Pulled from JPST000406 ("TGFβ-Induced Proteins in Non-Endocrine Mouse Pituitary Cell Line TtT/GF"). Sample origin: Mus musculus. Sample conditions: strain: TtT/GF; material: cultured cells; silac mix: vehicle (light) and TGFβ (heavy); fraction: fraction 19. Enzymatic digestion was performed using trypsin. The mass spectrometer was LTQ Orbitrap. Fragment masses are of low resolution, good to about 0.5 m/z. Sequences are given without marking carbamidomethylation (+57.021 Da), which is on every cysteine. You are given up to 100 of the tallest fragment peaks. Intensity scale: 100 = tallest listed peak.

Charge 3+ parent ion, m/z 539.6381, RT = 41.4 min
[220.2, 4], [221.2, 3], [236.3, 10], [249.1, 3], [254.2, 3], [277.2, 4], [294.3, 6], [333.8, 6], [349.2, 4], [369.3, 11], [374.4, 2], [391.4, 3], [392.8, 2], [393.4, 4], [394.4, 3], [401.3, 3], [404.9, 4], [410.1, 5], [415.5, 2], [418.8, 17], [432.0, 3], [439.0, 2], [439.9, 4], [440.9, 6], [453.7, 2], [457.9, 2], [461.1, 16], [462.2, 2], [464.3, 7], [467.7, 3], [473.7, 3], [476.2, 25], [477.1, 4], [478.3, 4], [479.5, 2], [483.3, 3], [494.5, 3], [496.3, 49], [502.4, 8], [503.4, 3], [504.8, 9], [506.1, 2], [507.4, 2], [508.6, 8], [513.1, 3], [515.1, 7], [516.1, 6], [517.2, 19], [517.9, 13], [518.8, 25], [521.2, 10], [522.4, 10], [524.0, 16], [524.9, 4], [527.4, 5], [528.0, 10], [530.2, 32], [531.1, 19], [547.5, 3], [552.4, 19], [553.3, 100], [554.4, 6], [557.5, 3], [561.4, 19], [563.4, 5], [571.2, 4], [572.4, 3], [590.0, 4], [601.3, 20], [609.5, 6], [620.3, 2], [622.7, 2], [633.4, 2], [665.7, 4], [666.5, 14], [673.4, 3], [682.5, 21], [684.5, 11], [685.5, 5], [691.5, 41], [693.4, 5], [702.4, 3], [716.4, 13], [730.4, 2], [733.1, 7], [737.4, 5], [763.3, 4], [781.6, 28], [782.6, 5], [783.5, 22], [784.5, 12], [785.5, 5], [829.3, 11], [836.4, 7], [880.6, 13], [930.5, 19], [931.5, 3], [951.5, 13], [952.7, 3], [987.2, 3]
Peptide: TK(+6.02)PYIQVDIGGGQTK(+6.02)
Reliability: near certain
Modifications: a heavy SILAC label on K2 and a heavy SILAC label on K15; Molecular formula: C59[13C]12H117N19O23; Cleavages seen: 7 of 14; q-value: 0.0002; Protein match: Endoplasmic reticulum chaperone BiP (Hspa5, P20029); Measured neutral mass: 1615.892 Da
Assignments: y2 (254.2) | y6 (553.3) | y7 (666.5) | y8 (781.6) | y9 (880.6) | y10^2 (504.8) | y13^2 (691.5) | b2 (236.3) | b6 (737.4) | b6^2 (369.3) | b7^2 (418.8) | b8 (951.5) | b8^2 (476.2) | b9-H2O^2 (524.0) | y5 or b4 (496.3) | b10-H2O^2 or y11-H2O^2 (552.4) | y11^2 or b10^2 (561.4) | b13^2 or y13-H2O^2 (682.5) | y6 iso1 (554.4) | y8 iso1 (782.6) | b8 iso1 (952.7)